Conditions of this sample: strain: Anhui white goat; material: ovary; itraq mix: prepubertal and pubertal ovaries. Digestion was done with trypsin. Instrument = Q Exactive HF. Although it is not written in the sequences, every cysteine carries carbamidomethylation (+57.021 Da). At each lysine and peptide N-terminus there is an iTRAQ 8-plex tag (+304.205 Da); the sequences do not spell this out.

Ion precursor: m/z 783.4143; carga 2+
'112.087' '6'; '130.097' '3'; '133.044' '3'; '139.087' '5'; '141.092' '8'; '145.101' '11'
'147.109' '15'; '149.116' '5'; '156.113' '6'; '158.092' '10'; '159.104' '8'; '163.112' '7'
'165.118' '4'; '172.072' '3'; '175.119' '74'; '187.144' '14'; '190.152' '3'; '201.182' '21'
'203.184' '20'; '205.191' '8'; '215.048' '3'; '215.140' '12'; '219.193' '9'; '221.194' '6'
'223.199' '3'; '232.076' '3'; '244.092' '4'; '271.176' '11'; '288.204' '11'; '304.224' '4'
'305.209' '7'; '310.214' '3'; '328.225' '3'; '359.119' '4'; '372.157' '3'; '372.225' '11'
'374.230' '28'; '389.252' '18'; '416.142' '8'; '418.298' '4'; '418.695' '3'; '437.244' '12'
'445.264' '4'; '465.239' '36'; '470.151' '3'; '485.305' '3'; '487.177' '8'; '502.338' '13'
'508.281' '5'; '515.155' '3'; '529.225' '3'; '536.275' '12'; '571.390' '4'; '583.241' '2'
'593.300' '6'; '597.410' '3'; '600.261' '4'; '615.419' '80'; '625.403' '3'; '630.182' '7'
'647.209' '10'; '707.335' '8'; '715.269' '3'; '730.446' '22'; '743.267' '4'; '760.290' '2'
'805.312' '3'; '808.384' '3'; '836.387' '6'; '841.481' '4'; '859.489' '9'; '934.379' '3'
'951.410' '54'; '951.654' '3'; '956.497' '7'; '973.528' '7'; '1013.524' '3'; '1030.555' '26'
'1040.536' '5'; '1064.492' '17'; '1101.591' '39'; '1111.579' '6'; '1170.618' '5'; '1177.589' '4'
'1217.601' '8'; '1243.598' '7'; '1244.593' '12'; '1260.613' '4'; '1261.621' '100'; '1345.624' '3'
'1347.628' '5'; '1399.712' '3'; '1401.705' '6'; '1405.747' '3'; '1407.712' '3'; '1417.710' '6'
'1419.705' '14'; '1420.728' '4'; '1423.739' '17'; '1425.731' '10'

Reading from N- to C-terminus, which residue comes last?
Arginine, written R.

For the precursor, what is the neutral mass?
The calculation (m/z − 1.00728) × 2 returns 1564.814 Da.

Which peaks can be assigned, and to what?
112.087 imm. R-NH3; 133.044 imm. C(cam); 158.092 y1-NH3; 172.072 internal GN; 175.119 y1; 187.144 internal IT-CO; 215.140 internal IT; 244.092 internal NE; 271.176 y2-NH3; 288.204 y2; 310.214 internal IIT-H2O; 328.225 internal IIT; 359.119 internal NED; 372.225 y3-NH3; 389.252 y3; 416.142 internal GNED; 437.244 a1; 465.239 b1; 485.305 y4-NH3; 502.338 y4; 508.281 a2; 536.275 b2; 593.300 b3; 597.410 y5-H2O; 615.419 y5; 707.335 b4; 730.446 y6; 836.387 b5; 841.481 y7-H2O; 859.489 y7; 934.379 b6-NH3; 951.410 b6; 956.497 y8-NH3; 973.528 y8; 1013.524 y9-NH3; 1030.555 y9; 1064.492 b7; 1101.591 y10; 1177.589 b8; 1260.613 b9-H2O; 1261.621 b9-NH3

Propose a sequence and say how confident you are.
CAGNEDIITLR [0.99]

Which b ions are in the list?
b1, b2, b3, b4, b5, b6, b7 and b8.